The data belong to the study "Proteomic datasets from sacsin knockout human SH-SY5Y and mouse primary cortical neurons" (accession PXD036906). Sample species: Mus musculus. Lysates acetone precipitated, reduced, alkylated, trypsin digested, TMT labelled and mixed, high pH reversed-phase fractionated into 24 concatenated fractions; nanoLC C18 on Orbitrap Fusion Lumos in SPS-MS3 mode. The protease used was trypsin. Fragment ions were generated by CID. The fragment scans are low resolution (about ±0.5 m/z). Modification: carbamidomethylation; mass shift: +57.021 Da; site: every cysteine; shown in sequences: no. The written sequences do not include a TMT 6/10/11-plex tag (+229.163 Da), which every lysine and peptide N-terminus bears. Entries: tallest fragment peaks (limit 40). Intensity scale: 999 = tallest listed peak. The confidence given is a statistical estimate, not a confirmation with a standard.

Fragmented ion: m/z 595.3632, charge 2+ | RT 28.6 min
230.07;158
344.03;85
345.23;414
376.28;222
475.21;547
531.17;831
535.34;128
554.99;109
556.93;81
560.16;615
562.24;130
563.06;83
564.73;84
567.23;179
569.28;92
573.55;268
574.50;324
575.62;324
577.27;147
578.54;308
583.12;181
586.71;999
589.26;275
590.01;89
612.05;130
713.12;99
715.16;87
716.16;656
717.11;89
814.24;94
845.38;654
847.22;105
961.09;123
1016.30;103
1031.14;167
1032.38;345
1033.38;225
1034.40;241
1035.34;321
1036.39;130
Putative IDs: {"DPAVTTK": "75%"}
Observed mass: 1188.712 Da
Peaks accounted for: 376.28 [y_1] | 578.54 [y_3] | 845.38 [y_6] | 345.23 [b_1] | 586.71 [prec-H2O++]